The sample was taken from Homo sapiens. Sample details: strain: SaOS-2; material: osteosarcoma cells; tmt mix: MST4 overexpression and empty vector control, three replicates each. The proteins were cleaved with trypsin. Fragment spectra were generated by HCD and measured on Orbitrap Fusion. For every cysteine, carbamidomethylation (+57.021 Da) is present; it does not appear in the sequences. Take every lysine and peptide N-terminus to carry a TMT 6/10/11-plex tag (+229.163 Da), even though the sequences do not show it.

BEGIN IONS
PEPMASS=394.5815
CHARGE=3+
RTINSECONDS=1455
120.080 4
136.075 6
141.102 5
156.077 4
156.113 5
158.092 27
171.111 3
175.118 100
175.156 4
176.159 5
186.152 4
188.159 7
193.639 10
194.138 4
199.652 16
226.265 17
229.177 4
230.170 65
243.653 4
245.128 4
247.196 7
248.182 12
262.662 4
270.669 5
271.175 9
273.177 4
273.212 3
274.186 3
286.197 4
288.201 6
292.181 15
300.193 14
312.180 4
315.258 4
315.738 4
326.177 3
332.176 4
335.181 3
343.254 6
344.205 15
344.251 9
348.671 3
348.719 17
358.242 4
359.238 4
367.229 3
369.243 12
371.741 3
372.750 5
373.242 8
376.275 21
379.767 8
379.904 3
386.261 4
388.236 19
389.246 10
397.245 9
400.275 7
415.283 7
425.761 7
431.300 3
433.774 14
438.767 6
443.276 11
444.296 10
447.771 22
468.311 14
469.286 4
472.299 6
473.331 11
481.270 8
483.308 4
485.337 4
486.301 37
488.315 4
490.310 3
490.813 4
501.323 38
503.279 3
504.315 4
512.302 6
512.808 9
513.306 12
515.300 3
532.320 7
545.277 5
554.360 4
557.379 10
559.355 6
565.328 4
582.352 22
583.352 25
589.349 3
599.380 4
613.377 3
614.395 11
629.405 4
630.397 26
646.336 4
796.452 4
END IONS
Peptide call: RVNPPTLR - very high
Formula: C49[13C]4H93N16[15N]O13; Matched intensity: 46%; Bond coverage: 7 of 7; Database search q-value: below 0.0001; Species: Homo sapiens; Measured neutral mass: 1180.723 Da
Assigned peaks: 158.092 is y1-NH3; 175.118 is y1; 193.639 is b1(2+); 230.170 is tag ion; 243.653 is y4(2+); 271.175 is y2-NH3; 288.201 is y2; 292.181 is y5(2+); 300.193 is b3(2+); 348.719 is b4(2+); 388.236 is b5-H2O(2+); 389.246 is y3; 397.245 is b5(2+); 438.767 is b6-H2O(2+); 447.771 is b6(2+); 468.311 is b2-NH3; 485.337 is b2; 486.301 is y4; 504.315 is b7(2+); 582.352 is b3-NH3; 583.352 is y5; 599.380 is b3; 796.452 is y7